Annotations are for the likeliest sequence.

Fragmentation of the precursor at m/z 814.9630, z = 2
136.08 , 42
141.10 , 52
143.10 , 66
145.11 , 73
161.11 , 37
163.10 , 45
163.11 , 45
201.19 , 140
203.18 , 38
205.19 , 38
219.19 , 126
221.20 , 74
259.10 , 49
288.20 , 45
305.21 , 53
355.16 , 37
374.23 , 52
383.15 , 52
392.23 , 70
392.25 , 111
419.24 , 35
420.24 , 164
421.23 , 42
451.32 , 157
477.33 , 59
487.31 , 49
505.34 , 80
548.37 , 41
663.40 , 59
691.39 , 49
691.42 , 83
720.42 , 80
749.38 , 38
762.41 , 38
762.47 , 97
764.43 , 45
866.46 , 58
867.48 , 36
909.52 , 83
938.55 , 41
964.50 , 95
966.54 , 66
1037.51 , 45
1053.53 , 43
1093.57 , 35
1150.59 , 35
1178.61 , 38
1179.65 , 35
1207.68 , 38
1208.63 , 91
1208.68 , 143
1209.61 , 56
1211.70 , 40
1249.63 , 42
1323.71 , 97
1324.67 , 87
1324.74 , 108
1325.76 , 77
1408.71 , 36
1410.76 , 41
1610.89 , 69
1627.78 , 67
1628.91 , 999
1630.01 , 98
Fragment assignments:
m/z 392.25: b1
m/z 451.32: y1
m/z 477.33: a2
m/z 663.40: y3
m/z 691.42: b3
m/z 720.42: y4
m/z 867.48: y5
m/z 909.52: b5
m/z 966.54: b6
m/z 1178.61: b8
Candidates:
#1 [iTRAQ8plex]-SIWAFGPDK[iTRAQ8plex] - secure
Chemical formula: C63[13C]14H117N17[15N]2O19; Calculated monoisotopic mass: 1627.9184 Da; Precursor error: -4.2 ppm; Explained intensity: 15%; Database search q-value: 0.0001; Order not shown by the fragments: I2-W3, P7-D8

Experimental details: The analysed material came from Arachis hypogaea. Conditions of this sample: run type: fraction series; material: shell; extract: high-pH reversed-phase peptide fraction; itraq channels: mixed treatment conditions. The protein sample was treated with trypsin for digestion. Acquired on TripleTOF 5600.